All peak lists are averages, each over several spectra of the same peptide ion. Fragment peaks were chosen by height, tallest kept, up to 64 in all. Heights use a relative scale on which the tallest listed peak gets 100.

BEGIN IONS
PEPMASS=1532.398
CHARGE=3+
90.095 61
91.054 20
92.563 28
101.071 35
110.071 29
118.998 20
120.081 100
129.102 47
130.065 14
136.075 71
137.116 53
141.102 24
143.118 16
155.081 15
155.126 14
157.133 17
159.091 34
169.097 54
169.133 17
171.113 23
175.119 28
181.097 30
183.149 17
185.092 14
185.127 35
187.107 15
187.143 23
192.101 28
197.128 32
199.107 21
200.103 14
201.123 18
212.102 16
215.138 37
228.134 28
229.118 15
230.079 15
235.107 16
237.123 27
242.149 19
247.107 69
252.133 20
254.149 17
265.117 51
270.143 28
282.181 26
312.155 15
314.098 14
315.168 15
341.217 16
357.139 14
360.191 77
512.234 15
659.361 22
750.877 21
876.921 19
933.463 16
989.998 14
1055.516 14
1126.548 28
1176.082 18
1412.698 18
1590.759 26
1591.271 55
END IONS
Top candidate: YTILDNGSFTSCLPGSDTWSVVGSEIIHDREEQVAEIWNAR (confidence 90%)
Cleavages seen: 11 of 40; From protein: LPS-assembly protein LptD (lptD, P31554); Position in protein: 162-202; Species: Escherichia coli
Annotated peaks:
* 120.081 = Imm-F
* 136.075 = Imm-Y
* 247.107 = b2-H2O
* 1591.271 = y28++ 13C
* 265.117 = b2
* 101.071 = Imm-Q
* 159.091 = Imm-W
* 110.071 = Imm-H
* 175.119 = y1
* 1126.548 = y19++
* 237.123 = a2
* 1590.759 = y28++
* 659.361 = y5
* 750.877 = y12++
* 876.921 = y14++
* 1176.082 = y20++
* 1412.698 = y24++
* 933.463 = y15++
* 989.998 = y16++
* 357.139 = PGSD internal

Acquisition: Sampled organism(s): Escherichia coli. MS2 fragmentation method: HCD.